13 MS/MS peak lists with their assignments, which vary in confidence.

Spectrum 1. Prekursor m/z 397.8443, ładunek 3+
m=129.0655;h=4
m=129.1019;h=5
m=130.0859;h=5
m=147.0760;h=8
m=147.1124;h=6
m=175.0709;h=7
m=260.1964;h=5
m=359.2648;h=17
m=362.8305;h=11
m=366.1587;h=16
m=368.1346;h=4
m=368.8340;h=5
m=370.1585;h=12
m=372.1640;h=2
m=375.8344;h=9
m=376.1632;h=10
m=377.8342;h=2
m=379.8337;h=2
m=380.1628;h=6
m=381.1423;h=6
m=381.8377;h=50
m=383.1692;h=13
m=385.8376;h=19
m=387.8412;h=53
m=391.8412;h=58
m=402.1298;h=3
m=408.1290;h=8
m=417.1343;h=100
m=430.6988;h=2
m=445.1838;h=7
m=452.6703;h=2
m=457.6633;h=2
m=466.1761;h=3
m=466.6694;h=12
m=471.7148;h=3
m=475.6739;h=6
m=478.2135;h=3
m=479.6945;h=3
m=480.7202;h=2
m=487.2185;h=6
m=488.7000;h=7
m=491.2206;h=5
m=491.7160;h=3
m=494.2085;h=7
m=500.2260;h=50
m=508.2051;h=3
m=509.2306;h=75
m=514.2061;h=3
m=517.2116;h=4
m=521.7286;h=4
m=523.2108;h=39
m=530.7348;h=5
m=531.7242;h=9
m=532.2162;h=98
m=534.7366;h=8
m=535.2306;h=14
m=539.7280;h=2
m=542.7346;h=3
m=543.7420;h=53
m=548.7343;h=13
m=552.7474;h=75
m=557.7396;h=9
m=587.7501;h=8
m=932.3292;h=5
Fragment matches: 147.1124 y1 | 260.1964 y2 | 359.2648 y3 | 480.7202 y8++ | 509.2306 y9++ | 552.7474 y10++ | 368.8340 y10+++ | 175.0709 b2 | 932.3292 b9 | 129.1019 y1-H2O | 130.0859 y1-NH3 | 471.7148 y8-H2O++ | 500.2260 y9-H2O++ | 543.7420 y10-H2O++ | 147.0760 a2 | 391.8412 prec-H2O+++
First choice: SSGTSYPDVLK plus a calcium ion in place of two protons (+37.947 Da), site not determined
Match confidence: 90%

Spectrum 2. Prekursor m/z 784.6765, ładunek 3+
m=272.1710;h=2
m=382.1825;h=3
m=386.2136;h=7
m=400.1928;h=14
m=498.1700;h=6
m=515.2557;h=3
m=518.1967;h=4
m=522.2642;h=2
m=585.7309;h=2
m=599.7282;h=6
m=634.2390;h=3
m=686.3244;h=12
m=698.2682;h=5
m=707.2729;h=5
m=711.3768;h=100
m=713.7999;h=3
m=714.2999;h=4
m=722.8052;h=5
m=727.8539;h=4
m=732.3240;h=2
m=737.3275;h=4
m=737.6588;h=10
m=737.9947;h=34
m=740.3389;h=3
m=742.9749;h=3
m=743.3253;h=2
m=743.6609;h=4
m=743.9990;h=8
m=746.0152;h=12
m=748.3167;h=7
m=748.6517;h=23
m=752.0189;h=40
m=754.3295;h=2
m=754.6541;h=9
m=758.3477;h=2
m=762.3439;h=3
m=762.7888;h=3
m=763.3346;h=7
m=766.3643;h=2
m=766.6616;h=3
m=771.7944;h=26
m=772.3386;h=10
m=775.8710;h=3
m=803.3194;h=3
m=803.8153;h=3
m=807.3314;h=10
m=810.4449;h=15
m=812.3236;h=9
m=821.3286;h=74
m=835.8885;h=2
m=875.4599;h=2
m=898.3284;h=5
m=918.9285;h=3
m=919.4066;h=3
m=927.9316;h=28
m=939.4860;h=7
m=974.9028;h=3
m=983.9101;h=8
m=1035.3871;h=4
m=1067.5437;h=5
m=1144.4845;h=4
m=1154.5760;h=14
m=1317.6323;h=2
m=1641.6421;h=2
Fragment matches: 386.2136 y3 | 515.2557 y4 | 711.3768 y6 | 810.4449 y7 | 939.4860 y8 | 1067.5437 y9 | 1154.5760 y10 | 1317.6323 y11 | 727.8539 y12++ | 835.8885 y14++ | 927.9316 y16++ | 498.1700 b4 | 898.3284 b8 | 1035.3871 b9 | 518.1967 b9++ | 599.7282 b10++ | 707.2729 b12++ | 771.7944 b13++ | 1641.6421 b14 | 821.3286 b14++ | 983.9101 b17++ | 918.9285 y16-H2O++ | 400.1928 b4-H3PO4 | 634.2390 b11-H2O++ | 698.2682 b12-H2O++ | 722.8052 b13-H3PO4++ | 762.7888 b13-H2O++ | 772.3386 b14-H3PO4++ | 812.3236 b14-H2O++ | 974.9028 b17-H2O++ | 752.0189 prec-H3PO4+++
First choice: SRSS(+79.97)PSTDHYSQEVPVEPNR
Match confidence: 70%
Also possible: S(+79.97)RSSPSTDHYSQEVPVEPNR (15%); SRS(+79.97)SPSTDHYSQEVPVEPNR (10%)
Localization is not certain.

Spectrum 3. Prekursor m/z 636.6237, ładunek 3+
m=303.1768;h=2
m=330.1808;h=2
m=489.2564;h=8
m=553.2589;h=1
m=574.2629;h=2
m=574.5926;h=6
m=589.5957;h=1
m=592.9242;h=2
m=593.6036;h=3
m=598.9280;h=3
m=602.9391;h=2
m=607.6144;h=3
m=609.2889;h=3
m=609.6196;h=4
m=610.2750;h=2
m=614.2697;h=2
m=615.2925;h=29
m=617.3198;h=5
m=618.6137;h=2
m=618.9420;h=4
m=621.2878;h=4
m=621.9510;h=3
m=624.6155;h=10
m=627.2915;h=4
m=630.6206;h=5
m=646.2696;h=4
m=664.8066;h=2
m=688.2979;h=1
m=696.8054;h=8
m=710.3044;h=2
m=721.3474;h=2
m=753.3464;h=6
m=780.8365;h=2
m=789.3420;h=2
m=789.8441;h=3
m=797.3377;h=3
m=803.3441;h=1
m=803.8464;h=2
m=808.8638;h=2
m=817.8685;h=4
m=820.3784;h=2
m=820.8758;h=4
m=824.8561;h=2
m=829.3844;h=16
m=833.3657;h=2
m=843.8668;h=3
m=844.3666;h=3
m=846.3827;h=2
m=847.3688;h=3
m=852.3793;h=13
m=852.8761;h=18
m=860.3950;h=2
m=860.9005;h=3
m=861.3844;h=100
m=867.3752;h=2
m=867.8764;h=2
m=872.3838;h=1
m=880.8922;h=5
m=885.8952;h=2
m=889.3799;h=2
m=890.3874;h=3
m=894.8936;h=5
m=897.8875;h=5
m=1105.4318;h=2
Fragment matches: no assignments
First choice: no reliable match

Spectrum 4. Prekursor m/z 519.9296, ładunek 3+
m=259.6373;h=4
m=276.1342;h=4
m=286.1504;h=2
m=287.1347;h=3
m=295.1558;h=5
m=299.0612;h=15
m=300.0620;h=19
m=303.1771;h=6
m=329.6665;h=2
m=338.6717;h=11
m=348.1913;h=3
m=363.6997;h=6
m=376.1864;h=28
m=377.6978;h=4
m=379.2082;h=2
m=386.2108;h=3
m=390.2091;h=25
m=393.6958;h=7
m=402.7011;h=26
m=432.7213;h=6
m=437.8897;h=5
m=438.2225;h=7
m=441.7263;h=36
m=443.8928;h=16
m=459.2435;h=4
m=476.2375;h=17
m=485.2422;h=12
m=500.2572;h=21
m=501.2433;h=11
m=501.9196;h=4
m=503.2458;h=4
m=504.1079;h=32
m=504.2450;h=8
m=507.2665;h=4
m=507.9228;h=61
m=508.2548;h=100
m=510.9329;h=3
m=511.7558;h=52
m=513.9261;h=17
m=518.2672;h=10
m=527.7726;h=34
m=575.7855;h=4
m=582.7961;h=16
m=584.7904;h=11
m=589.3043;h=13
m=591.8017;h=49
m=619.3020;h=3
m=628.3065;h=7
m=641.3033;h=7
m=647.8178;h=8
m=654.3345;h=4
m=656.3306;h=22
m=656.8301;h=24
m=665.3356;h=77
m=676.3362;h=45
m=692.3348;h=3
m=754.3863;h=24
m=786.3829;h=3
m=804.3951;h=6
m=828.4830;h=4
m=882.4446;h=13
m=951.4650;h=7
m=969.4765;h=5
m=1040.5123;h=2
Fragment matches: 303.1771 y2 | 390.2091 y3 | 518.2672 y4 | 259.6373 y4++ | 589.3043 y5 | 295.1558 y5++ | 676.3362 y6 | 338.6717 y6++ | 804.3951 y7 | 402.7011 y7++ | 459.2435 y8++ | 527.7726 y9++ | 591.8017 y10++ | 665.3356 y11++ | 443.8928 y11+++ | 376.1864 b3 | 504.2450 b4 | 641.3033 b5 | 754.3863 b6 | 377.6978 b6++ | 882.4446 b7 | 441.7263 b7++ | 969.4765 b8 | 485.2422 b8++ | 1040.5123 b9 | 584.7904 b10++ | 628.3065 b11++ | 692.3348 b12++ | 286.1504 y2-NH3 | 500.2572 y4-H2O | 501.2433 y4-NH3 | 329.6665 y6-H2O++ | 786.3829 y7-H2O | 393.6958 y7-H2O++ | 582.7961 y10-H2O++ | 656.3306 y11-H2O++ | 432.7213 b7-H2O++ | 951.4650 b8-H2O | 476.2375 b8-H2O++ | 511.7558 b9-H2O++ | 575.7855 b10-H2O++ | 619.3020 b11-H2O++ | 348.1913 a3 | 513.9261 prec-H2O+++ | 276.1342 FQ internal | 287.1347 QSA internal | 379.2082 QHI internal | 507.2665 QHIQ internal | 656.8301 y11-H2O++ 13C
First choice: (+27.99)-SIFQHIQSAQSQR
Match confidence: 75%
Also possible: S(+27.99)IFQHIQSAQSQR (10%)
Localization is not certain.

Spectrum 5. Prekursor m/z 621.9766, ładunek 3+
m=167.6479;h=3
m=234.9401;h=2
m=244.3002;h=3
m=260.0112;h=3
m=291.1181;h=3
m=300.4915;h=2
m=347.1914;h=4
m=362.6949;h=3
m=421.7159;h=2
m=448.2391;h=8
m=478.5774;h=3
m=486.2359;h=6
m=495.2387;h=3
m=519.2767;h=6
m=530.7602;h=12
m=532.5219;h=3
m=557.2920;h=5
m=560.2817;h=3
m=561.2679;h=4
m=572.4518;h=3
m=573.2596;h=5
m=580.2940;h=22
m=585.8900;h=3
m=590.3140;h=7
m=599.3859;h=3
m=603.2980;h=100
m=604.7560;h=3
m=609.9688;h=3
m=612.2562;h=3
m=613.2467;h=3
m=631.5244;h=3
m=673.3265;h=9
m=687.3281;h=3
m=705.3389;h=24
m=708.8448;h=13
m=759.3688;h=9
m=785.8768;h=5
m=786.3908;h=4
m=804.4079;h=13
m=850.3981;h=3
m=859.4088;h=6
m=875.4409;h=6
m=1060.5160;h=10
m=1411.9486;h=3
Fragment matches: 347.1914 y3 | 448.2391 y4 | 519.2767 y5 | 590.3140 y6 | 705.3389 y7 | 804.4079 y8 | 875.4409 y9 | 557.2920 b5 | 495.2387 b9++ | 1060.5160 b10 | 530.7602 b10++ | 580.2940 b11++ | 673.3265 b13++ | 708.8448 b14++ | 759.3688 b15++ | 859.4088 b17++ | 687.3281 y7-H2O | 786.3908 y8-H2O | 421.7159 b8-H2O++ | 486.2359 b9-H2O++ | 785.8768 b16-H2O++ | 850.3981 b17-H2O++
First choice: (+27.99)-TLKGETTTEAVDAATAEK
Match confidence: 50%
Also possible: TLK(+27.99)GETTTEAVDAATAEK (20%); T(+27.99)LKGETTTEAVDAATAEK (10%)
Localization is not certain.

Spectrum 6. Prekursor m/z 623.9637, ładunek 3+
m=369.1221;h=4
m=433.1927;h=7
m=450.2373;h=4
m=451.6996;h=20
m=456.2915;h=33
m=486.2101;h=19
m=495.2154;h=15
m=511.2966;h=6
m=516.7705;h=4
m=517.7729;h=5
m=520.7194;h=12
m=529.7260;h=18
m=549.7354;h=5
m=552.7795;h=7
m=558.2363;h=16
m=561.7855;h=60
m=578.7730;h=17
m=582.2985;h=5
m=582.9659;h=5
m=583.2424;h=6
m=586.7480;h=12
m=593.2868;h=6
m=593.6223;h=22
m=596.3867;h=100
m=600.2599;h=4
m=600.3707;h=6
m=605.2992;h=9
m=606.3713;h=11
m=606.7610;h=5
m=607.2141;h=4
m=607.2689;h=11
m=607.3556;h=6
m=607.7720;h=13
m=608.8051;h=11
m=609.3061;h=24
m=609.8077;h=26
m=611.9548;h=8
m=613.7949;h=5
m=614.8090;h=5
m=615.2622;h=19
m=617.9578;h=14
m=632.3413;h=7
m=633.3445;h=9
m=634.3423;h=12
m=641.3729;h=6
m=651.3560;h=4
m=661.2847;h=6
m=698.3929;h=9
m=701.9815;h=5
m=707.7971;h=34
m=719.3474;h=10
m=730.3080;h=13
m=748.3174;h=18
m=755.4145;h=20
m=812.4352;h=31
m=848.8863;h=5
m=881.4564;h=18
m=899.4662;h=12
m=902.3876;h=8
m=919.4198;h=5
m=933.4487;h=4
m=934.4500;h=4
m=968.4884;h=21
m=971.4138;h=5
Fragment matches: 456.2915 y4 | 641.3729 y6 | 698.3929 y7 | 755.4145 y8 | 812.4352 y9 | 899.4662 y10 | 450.2373 y10++ | 968.4884 y11 | 561.7855 y13++ | 605.2992 y14++ | 719.3474 y16++ | 433.1927 b4 | 661.2847 b6 | 748.3174 b7 | 902.3876 b9 | 451.6996 b9++ | 971.4138 b10 | 486.2101 b10++ | 529.7260 b11++ | 558.2363 b12++ | 586.7480 b13++ | 615.2622 b14++ | 707.7971 b16++ | 881.4564 y10-H2O | 552.7795 y13-H2O++ | 730.3080 b7-H2O | 520.7194 b11-H2O++ | 617.9578 prec-H2O+++
First choice: SHHAPMSPGS(-18.01)SGGGGQPLAR
Match confidence: 75%
Also possible: SHHAPMSPGSS(-18.01)GGGGQPLAR (15%)
Localization is not certain.

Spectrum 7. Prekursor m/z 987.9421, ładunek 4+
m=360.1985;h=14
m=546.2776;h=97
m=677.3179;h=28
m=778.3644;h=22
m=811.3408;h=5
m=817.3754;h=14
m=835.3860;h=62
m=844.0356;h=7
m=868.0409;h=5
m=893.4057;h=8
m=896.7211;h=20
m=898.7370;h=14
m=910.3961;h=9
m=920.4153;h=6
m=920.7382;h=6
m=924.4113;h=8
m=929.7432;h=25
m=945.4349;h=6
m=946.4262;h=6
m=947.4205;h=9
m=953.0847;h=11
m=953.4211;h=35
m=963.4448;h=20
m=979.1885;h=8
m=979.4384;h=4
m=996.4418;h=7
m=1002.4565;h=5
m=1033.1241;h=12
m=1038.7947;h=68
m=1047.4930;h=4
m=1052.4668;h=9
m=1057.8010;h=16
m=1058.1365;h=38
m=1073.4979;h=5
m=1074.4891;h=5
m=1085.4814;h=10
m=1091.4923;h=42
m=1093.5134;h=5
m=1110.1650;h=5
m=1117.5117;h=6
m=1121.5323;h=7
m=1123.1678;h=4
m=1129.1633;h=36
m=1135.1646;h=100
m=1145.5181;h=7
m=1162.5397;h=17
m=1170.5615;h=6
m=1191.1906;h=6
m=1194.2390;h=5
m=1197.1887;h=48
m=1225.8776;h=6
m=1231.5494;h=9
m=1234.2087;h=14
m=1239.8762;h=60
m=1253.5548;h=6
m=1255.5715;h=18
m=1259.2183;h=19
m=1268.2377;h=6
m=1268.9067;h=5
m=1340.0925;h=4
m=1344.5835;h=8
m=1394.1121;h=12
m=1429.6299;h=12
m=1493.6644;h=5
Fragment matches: 360.1985 y3 | 546.2776 y4 | 677.3179 y5 | 778.3644 y6 | 835.3860 y7 | 963.4448 y8 | 1162.5397 y10 | 1255.5715 b13 | 817.3754 y7-H2O | 945.4349 y8-H2O | 946.4262 y8-NH3 | 1073.4979 y9-H2O | 1145.5181 y10-NH3
First choice: VSAPPGSSAQQNMPPQMMGGPIQASAEVAQQGTMWQGR, carrying a calcium ion in place of two protons (+37.947 Da) at an undetermined site
Match confidence: 40%

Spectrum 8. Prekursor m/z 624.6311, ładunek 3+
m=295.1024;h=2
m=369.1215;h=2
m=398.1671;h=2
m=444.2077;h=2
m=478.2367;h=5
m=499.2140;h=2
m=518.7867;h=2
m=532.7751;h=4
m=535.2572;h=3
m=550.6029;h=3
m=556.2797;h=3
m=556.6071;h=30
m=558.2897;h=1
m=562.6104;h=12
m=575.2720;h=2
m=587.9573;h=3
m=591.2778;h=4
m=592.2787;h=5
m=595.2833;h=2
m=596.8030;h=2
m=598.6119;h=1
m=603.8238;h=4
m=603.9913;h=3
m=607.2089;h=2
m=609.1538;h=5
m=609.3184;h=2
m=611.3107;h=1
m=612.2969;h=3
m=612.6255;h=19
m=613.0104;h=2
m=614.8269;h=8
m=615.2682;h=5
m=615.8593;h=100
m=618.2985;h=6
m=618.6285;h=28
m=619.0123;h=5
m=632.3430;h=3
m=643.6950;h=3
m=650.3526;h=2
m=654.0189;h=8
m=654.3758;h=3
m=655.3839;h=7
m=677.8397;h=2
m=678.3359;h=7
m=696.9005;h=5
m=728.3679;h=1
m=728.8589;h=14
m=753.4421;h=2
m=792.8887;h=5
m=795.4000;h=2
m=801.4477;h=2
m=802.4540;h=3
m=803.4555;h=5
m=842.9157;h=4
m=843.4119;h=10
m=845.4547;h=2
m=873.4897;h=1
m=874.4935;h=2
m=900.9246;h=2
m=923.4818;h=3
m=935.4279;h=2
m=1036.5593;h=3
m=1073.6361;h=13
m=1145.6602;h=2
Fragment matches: 532.7751 y8++ | 596.8030 y9++ | 678.3359 y10++ | 728.8589 y11++ | 792.8887 y12++ | 843.4119 y13++ | 562.6104 y13+++ | 900.9246 y14++ | 398.1671 b4-H2O | 499.2140 b5-H2O | 618.6285 prec-H2O+++
First choice: ADTQTYQPYN(+0.98)KDWIK
Match confidence: 80%
Also possible: ADTQTYQ(+0.98)PYNKDWIK (5%)
Localization is not certain.

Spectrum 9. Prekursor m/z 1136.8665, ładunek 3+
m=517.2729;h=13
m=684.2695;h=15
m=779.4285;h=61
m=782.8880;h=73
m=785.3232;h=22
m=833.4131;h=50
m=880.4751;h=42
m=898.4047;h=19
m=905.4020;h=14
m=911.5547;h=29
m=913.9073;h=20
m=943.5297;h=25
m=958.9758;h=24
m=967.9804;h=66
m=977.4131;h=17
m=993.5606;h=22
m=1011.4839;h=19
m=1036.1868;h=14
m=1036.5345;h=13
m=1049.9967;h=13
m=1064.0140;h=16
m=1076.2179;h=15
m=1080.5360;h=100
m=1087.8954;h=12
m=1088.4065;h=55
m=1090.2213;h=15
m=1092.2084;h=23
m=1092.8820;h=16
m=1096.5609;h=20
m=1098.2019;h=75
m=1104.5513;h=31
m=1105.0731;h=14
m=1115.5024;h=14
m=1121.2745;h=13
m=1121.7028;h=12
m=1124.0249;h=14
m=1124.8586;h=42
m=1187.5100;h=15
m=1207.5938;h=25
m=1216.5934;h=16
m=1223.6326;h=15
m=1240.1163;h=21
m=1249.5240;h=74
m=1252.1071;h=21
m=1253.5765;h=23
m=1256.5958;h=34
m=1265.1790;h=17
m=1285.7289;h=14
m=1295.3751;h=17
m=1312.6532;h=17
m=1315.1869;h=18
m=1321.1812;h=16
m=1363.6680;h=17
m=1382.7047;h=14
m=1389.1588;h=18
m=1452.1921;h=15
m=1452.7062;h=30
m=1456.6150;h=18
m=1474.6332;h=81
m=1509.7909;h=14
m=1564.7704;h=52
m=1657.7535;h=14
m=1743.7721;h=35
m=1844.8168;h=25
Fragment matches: 517.2729 y5 | 684.2695 y6 | 785.3232 y7 | 898.4047 y8 | 1011.4839 y9 | 1253.5765 y11 | 1564.7704 y14 | 782.8880 y14++ | 833.4131 y15++ | 967.9804 y18++ | 1080.5360 y20++ | 1216.5934 y24++ | 1252.1071 y25++ | 977.4131 b12 | 1249.5240 b16 | 1474.6332 b18 | 1743.7721 b21 | 1844.8168 b22 | 958.9758 y18-H2O++ | 1207.5938 y24-H2O++ | 1456.6150 b18-H2O
First choice: FGAM(+15.99)GGGGPSAAGGGTPQPTATPTLNQLLTS(+79.97)PSSAR
Match confidence: 85%

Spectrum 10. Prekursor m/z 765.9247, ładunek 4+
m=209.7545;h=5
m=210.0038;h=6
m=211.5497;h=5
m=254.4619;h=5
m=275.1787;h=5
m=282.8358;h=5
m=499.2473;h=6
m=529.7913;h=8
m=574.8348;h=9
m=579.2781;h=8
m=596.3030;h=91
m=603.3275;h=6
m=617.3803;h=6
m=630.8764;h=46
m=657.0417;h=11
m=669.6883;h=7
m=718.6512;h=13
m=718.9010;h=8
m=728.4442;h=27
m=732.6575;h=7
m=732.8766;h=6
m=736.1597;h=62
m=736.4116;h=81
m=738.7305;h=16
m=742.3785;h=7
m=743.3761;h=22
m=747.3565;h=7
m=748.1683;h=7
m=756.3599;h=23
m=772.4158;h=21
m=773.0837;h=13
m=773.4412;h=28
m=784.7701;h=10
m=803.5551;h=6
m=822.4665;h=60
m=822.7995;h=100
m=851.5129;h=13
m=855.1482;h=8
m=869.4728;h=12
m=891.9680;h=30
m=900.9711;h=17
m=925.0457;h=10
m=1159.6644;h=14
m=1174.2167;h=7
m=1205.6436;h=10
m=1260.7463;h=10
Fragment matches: 499.2473 y5 | 596.3030 y6 | 743.3761 y7 | 900.9711 y17++ | 728.4442 b7 | 1260.7463 b13 | 630.8764 b13++ | 1159.6644 b23++ | 773.4412 b23+++ | 822.4665 b24+++ | 579.2781 y6-NH3 | 891.9680 y17-H2O++ | 822.7995 b24+++ 13C
First choice: LPPHLAVPPPGAIPPALHLNPAFFPPPNAT
Match confidence: 60%

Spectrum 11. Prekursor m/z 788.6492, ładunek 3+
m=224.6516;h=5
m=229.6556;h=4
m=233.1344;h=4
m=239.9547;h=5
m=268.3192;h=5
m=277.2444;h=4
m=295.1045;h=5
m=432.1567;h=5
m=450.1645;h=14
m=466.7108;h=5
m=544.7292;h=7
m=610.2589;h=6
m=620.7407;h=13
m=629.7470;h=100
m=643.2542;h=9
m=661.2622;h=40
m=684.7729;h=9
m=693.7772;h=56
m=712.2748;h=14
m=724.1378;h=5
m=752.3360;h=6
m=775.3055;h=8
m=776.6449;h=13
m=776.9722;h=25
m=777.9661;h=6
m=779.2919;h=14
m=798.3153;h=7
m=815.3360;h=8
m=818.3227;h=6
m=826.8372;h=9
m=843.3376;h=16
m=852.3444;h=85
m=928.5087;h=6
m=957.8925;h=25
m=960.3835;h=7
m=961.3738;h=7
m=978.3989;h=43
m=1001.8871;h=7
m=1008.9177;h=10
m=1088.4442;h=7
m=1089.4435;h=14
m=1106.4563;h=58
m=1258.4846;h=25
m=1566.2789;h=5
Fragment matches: 1258.4846 y11 | 629.7470 y11++ | 693.7772 y12++ | 775.3055 y13++ | 852.3444 y15++ | 957.8925 y17++ | 450.1645 b4 | 661.2622 b6 | 815.3360 b8 | 978.3989 b9 | 1106.4563 b10 | 620.7407 y11-H2O++ | 684.7729 y12-H2O++ | 843.3376 y15-H2O++ | 432.1567 b4-H2O | 643.2542 b6-H2O | 798.3153 b8-NH3 | 960.3835 b9-H2O | 961.3738 b9-NH3 | 1088.4442 b10-H2O
First choice: NSM(+15.99)TPNPGYQPSM(+31.99)NTSDMMGR
Match confidence: 15%
Also possible: NSM(+15.99)TPNPGYQPSMNTSDM(+31.99)MGR (15%); NSM(+15.99)TPNPGYQPSMNTSDMM(+31.99)GR (10%)
Localization is not certain.

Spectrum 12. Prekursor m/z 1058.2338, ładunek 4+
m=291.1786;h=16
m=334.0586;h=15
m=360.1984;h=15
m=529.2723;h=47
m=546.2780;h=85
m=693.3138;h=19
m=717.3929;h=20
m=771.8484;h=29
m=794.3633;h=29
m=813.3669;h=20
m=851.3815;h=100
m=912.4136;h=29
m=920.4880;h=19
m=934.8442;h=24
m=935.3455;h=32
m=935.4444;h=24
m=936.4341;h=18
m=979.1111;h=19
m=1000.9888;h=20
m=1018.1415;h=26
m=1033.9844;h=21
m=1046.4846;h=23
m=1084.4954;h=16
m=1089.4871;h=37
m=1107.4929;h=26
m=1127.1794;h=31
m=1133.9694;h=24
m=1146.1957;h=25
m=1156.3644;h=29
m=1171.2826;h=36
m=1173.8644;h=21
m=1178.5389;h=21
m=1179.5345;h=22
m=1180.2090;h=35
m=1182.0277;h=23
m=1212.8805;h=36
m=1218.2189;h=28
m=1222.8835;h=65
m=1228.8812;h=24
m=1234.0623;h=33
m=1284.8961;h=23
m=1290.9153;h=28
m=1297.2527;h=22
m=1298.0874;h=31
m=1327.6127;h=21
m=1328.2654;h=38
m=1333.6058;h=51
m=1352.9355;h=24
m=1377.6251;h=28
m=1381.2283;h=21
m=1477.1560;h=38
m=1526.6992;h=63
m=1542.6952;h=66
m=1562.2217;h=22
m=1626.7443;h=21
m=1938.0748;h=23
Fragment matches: 360.1984 y3 | 546.2780 y4 | 693.3138 y5 | 794.3633 y6 | 851.3815 y7 | 1107.4929 y9 | 1178.5389 y10 | 529.2723 b5 | 1526.6992 b15 | 1234.0623 b24++ | 1298.0874 b25++ | 1333.6058 b26++ | 1477.1560 b29++ | 1562.2217 b31++ | 1089.4871 y9-H2O | 1179.5345 y10 13C
First choice: DRVSAPPGSSAQQNMPPQM(+31.99)MGGPIQASAEVAQQGTM(+15.99)WQGR
Match confidence: 15%
Also possible: DRVSAPPGSSAQQNMPPQMM(+31.99)GGPIQASAEVAQQGTM(+15.99)WQGR (15%)
Localization is not certain.

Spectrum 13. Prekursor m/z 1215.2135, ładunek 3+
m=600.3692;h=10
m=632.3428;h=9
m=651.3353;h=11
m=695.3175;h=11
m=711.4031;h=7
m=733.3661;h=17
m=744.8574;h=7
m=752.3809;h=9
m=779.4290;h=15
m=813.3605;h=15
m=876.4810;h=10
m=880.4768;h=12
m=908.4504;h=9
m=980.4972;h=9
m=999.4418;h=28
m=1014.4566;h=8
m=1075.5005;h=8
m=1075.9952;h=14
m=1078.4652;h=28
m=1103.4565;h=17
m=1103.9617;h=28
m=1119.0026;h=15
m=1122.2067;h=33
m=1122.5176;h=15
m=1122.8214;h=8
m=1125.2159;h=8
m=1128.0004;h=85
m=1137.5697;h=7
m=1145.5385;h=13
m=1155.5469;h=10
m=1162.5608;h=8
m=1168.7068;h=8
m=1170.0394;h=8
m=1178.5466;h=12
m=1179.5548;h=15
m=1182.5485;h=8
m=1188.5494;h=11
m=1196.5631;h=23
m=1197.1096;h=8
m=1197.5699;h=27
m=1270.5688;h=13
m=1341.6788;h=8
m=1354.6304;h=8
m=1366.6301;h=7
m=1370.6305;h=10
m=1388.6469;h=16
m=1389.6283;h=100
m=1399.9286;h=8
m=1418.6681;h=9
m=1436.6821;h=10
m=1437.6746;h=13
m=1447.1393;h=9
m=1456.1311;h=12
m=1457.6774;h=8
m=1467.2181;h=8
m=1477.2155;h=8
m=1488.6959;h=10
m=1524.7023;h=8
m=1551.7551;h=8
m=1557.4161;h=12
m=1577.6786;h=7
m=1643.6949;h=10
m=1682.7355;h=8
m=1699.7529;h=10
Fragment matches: 733.3661 y6 | 1389.6283 y12 | 695.3175 y12++ | 1488.6959 y13 | 744.8574 y13++ | 1078.4652 b18++ | 1128.0004 b19++ | 1456.1311 b25++ | 1577.6786 b27++ | 1119.0026 b19-H2O++ | 1447.1393 b25-H2O++
First choice: AFLQAILEHEEQDEEEDEVPDDETVN(+0.98)QMIAR
Match confidence: 40%
Also possible: AFLQAILEHEEQDEEEDEVPDDETVNQ(+0.98)MIAR (10%)
Localization is not certain.

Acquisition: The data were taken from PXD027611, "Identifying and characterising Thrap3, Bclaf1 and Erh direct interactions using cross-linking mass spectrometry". Source species: Mus musculus. Nuclear extract anti-ARID1A IP on Protein G Dynabeads, on-bead DSSO cross-linking, Tris quench, LysC/trypsin digestion, high-pH reversed-phase fractionation (8 fractions), nanoLC C18 Orbitrap Lumos, CID-MS2/MS3 targeted on DSSO mass difference. Sample details: strain: mouse embryonic stem cells; material: nuclear extract; treatment: DSSO cross-linking; extract: anti-ARID1A immunoprecipitation, high-pH reversed-phase fractionated. Proteolysis: trypsin. For these measurements the instrument was Orbitrap Fusion Lumos and fragmentation was done by CID.